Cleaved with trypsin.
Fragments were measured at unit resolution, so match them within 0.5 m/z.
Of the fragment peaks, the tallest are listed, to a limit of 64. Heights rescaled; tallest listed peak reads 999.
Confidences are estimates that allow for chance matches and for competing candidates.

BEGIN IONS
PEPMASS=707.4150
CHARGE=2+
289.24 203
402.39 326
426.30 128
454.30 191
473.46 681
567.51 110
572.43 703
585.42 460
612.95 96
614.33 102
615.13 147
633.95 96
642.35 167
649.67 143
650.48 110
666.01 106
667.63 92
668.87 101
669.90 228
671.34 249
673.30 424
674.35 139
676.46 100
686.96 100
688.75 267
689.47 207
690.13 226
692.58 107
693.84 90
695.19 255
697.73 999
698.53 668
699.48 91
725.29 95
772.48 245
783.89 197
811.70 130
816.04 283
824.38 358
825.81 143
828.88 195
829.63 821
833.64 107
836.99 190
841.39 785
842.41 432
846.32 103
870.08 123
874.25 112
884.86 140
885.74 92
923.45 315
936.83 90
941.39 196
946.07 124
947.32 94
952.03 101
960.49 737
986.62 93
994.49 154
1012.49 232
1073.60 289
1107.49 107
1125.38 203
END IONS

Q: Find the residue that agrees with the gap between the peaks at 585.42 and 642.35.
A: The step is 56.93; glycine (G) has residue mass 57.02 and matches it.

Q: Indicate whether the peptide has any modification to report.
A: Negative.

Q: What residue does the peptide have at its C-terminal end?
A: R, arginine.

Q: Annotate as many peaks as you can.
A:
y2 +NR 289.24
y3 +I 402.39
y4 +A 473.46
y5 +V 572.43
y6 +V 671.34
y7 +T 772.48
y8 +G 829.63
y9 +M 960.49
y10 +L 1073.60
b5 454.30
b6 +M 585.42
b7 +G 642.35
b10 +TVV 941.39
b11 +A 1012.49
b11-18 994.49
a5 426.30

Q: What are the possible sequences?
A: VGALLMGTVVAINR
Est. probability: 99%

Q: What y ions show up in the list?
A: y2, y3, y4, y5, y6, y7, y8, y9 and y10.

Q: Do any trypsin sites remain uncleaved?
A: None.

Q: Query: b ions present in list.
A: b5, b6, b7, b10 and b11.